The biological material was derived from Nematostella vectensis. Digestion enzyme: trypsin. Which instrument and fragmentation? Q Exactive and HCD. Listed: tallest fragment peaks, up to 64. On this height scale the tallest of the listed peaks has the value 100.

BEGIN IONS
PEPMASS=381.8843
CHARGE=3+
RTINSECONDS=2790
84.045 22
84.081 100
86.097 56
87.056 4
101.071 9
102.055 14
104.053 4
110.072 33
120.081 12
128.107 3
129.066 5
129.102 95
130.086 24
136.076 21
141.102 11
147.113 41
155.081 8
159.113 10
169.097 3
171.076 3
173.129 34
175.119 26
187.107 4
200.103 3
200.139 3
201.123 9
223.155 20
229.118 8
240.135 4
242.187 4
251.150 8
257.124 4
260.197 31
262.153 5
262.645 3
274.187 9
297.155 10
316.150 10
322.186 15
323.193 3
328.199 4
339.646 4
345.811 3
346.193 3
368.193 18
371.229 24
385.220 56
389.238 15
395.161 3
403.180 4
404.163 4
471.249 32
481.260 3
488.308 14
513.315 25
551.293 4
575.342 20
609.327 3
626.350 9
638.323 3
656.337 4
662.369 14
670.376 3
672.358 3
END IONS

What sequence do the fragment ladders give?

The precursor is at m/z 381.8843, its charge is 3+, and its neutral mass is 1142.631 Da.

y series | from C-terminus | start H2O + H+ (19.018):
y1 147.113: +128.095 = K
y2 260.197: +113.084 = L/I
y3 389.238: +129.041 = E
y4 488.308: +99.070 = V
y5 575.342: +87.034 = S
y6 662.369: +87.027 = S
Whole peptide (MH+) minus the last y ion: 481.27 = residues left unassigned

The b-ion series, read from the N-terminus, with a start of 1.007 (one proton):
b ion 328.199: +327.192 = residues left unassigned
b ion 385.220: +57.021 = G
b ion 656.337: +271.117 = possibly D + R

Between the cleavages of b 385.220 and y 662.369, by the precursor mass: 97.06 = P

These singly charged ions give only part of the sequence: [gap 327.192]GPSSVELK. L = Leu or Ile.

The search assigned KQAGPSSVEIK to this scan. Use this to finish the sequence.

The gap of 327.192 is KQA, calculated 327.191.
Whole peptide: calculated 1142.630 Da, measured 1142.631.

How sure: 0.99
Matched peaks: 147.113 is y_1 | 260.197 is y_2 | 389.238 is y_3 | 488.308 is y_4 | 575.342 is y_5 | 662.369 is y_6 | 328.199 is b_3 | 385.220 is b_4 | 656.337 is b_7 | 129.102 is y_1-H2O | 130.086 is y_1-NH3 | 242.187 is y_2-H2O | 371.229 is y_3-H2O | 240.135 is b_2-NH3 | 120.081 is b_2-H2O^2+ | 368.193 is b_4-NH3 | 551.293 is b_6-H2O | 638.323 is b_7-H2O | 257.124 is internal QAG | 316.150 is internal SVE | 403.180 is internal SSVE | 84.045 is imm(E-H2O) | 84.081 is imm(K-NH3) | 86.097 is imm(L/I) | 101.071 is imm(Q) | 102.055 is imm(E)